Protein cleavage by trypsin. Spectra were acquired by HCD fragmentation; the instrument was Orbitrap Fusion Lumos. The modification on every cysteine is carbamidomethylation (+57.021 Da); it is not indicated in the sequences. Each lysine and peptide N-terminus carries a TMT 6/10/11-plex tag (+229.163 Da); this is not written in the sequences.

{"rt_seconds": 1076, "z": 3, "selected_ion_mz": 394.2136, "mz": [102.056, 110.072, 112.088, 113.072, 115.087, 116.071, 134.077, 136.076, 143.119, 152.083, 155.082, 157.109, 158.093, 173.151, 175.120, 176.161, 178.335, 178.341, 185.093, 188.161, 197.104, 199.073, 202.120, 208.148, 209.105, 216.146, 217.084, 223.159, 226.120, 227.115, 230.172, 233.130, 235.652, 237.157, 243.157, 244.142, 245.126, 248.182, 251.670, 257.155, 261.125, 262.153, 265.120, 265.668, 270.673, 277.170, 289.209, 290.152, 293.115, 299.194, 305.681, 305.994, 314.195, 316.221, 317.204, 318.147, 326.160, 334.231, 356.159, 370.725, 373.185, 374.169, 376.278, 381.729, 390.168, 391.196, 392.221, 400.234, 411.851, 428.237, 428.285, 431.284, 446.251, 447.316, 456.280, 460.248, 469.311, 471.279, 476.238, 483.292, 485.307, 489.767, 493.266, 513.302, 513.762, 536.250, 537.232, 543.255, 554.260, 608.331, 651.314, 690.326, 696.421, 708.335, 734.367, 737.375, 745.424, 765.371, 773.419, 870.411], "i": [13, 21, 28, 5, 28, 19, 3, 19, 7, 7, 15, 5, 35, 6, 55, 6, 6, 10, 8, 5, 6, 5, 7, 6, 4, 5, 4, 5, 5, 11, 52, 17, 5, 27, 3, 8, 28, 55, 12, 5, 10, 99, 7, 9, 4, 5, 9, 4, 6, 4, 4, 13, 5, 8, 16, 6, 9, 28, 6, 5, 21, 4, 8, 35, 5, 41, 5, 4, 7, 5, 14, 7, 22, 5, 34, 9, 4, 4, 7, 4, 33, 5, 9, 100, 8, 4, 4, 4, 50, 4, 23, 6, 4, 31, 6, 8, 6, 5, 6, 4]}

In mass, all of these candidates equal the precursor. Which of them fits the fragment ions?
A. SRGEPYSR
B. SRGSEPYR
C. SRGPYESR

SRGPYESR, labeled C. How many b and y ions does each candidate match? 9 for A, 7 for B and 12 for C.

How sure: almost certain
Interpreted peaks: {"y1 +R": 175.120, "y2 +S": 262.153, "y3 +E": 391.196, "y4 +Y": 554.260, "y5 +P": 651.314, "y5^2": 326.160, "y6 +G": 708.335, "b1 +S": 317.204, "b2^2 +R": 237.157, "b3^2 +G": 265.668, "b4^2 +P": 314.195, "b6^2 +YE": 460.248, "y1-H2O": 157.109, "y1-NH3": 158.093, "y2-H2O": 244.142, "y2-NH3": 245.126, "y3-H2O": 373.185, "y3-NH3": 374.169, "y4-H2O": 536.250, "y4-NH3": 537.232, "y6-H2O": 690.326, "b2-NH3": 456.280, "b3-NH3": 513.302, "b3-NH3^2": 257.155, "b4-NH3^2": 305.681, "b5-NH3": 773.419, "a1": 289.209, "int(GP)": 155.082, "int(ES-H2O)": 199.073, "int(ES)": 217.084, "int(PY-CO)": 233.130, "int(PY)": 261.125, "int(YE-CO)": 265.120, "int(YE)": 293.115, "int(GPY)": 318.147, "int(PYE)": 390.168, "imm E": 102.056, "imm R-NH3": 112.088, "imm Y": 136.076, "cleaved tag": 230.172}